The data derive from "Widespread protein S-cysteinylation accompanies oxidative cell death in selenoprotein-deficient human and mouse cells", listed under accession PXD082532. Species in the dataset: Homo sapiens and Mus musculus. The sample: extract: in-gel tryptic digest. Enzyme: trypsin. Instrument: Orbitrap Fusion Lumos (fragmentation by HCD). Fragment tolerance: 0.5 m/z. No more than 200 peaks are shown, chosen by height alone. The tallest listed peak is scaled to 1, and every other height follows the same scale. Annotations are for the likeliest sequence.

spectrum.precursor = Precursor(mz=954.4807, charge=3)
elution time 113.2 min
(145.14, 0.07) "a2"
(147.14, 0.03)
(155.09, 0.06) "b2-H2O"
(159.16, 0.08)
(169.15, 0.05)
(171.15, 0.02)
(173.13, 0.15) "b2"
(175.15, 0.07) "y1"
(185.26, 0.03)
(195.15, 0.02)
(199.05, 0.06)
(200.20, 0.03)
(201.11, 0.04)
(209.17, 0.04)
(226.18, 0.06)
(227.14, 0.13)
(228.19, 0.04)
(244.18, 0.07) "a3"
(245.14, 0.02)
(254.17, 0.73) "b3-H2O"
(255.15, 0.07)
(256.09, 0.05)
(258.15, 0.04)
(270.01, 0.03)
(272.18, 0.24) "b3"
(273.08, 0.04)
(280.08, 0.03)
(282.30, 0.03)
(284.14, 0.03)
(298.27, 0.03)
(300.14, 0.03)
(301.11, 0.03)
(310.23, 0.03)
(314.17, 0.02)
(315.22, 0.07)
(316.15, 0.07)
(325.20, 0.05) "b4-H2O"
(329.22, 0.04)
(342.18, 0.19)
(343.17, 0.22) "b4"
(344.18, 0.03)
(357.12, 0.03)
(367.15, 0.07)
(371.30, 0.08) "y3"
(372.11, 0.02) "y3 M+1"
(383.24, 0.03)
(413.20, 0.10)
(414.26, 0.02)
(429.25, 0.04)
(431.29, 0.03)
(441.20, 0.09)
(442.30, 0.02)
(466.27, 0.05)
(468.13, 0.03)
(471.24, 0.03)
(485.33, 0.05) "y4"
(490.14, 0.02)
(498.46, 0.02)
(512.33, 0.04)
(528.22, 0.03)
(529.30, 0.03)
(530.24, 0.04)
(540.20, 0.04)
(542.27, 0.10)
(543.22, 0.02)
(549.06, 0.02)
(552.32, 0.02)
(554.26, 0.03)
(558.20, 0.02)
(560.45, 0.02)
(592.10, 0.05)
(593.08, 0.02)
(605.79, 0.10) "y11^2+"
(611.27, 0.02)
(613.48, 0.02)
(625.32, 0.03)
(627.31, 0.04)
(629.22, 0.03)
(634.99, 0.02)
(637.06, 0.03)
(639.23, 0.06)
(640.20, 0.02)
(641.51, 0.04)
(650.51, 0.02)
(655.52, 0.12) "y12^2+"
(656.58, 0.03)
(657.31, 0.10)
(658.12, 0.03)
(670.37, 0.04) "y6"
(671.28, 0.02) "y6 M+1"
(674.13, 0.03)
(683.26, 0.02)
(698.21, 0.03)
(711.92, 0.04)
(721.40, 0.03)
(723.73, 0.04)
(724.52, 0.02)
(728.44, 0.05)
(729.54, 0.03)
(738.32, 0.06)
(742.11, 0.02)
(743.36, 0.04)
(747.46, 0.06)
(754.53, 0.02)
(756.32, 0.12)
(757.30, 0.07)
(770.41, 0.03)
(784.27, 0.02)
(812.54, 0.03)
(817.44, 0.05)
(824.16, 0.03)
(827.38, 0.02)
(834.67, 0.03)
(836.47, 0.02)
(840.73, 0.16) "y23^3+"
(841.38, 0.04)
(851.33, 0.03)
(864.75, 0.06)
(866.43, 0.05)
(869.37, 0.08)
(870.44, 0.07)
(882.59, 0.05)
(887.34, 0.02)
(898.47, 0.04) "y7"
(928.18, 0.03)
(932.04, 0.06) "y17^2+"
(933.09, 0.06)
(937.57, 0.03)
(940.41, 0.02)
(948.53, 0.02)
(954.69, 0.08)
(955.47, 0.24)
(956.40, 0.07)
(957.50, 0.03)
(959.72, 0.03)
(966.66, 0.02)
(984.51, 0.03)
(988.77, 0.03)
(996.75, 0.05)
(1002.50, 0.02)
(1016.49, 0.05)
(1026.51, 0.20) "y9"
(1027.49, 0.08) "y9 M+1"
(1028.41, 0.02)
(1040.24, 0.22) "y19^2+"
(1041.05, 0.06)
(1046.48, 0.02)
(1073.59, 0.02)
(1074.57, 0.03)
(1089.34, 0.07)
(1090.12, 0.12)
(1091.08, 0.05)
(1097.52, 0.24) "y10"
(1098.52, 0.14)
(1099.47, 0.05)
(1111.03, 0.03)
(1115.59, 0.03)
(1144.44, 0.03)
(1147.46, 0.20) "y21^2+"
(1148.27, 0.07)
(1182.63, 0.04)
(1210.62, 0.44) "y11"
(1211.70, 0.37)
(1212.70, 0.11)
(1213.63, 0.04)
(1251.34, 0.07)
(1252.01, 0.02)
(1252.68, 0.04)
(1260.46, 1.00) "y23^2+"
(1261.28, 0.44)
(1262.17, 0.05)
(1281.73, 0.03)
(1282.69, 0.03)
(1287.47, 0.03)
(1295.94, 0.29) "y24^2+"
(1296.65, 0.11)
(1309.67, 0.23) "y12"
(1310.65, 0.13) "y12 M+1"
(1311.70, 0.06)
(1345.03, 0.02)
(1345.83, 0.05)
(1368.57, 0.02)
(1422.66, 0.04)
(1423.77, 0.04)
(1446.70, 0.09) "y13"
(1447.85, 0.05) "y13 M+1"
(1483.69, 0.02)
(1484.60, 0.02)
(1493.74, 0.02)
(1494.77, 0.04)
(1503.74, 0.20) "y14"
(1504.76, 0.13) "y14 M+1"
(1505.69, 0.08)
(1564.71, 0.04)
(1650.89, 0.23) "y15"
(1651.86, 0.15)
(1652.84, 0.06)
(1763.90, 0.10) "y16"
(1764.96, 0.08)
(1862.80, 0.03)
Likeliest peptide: ATVAPEDVSEVIFGHVLAAGC[+125.0477]GQNPVR, 99%
Molecular formula: C125H197N35O40S
Calculated mass: 2860.4178 Da
Precursor mass error: +0.9 ppm
Explained intensity: 43%
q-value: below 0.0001
Protein: Acetyl-CoA acetyltransferase, cytosolic (ACAT2, Q9BWD1)
Protein positions: 45-71
Species: Homo sapiens
Residues whose order the peaks leave open: A1-T2, P5-E6, D7-V8, S9-E10, A19-G20, G22-Q23, P25-V26